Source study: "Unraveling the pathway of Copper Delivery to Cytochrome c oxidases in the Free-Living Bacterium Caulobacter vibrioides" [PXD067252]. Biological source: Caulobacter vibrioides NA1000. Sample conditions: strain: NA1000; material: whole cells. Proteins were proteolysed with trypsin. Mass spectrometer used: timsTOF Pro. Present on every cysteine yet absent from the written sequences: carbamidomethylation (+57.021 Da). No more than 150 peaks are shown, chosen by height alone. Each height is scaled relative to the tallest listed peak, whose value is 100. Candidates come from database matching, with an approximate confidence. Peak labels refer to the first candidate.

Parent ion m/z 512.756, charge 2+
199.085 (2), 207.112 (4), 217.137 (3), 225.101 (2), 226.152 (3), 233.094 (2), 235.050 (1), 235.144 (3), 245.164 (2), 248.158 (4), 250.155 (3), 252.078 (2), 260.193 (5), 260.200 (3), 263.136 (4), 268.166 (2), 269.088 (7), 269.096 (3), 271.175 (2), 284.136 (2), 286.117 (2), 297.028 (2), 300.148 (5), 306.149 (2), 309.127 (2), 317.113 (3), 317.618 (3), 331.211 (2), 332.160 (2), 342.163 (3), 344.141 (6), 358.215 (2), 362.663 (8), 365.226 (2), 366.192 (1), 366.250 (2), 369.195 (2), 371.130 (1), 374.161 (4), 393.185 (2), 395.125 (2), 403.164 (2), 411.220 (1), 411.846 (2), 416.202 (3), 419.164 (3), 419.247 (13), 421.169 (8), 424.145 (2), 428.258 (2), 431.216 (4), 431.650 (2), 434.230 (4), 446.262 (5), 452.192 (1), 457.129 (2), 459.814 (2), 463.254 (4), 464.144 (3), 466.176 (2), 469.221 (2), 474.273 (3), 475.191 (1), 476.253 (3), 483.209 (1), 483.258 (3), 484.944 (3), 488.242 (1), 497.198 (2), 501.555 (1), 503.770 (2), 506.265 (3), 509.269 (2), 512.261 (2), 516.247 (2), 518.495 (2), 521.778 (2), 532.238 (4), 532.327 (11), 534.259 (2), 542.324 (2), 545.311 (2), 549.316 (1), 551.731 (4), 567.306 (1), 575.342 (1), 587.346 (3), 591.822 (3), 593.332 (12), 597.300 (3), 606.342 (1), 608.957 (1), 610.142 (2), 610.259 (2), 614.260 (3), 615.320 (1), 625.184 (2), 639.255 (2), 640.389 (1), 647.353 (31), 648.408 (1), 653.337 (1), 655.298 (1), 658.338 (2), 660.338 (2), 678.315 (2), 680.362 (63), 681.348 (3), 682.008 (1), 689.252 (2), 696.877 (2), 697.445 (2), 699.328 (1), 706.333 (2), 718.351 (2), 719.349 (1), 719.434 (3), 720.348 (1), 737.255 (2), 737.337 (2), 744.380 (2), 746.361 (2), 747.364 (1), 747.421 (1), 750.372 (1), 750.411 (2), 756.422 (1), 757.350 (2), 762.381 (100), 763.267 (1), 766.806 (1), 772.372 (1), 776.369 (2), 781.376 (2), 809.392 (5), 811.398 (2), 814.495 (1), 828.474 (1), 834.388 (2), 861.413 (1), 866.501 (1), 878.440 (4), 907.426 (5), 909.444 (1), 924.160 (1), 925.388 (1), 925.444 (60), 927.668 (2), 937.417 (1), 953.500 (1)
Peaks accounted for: 419.247: y3; 532.327: y4; 647.353: y5; 762.381: y6; 925.444: y7; 263.136: b2; 271.175: y2-NH3; 907.426: y7-H2O; 235.144: a2; 358.215: int. LML
Peptide: VYDDLMLR (confidence 90%)
Formula: C45H73N11O14S
Theoretical neutral mass: 1023.5059 Da
Cleavages seen: 5 of 7
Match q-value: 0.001
Taxon: Caulobacter vibrioides
Measured neutral mass: 1023.497 Da
Order not fixed by the main ion series: M6-R8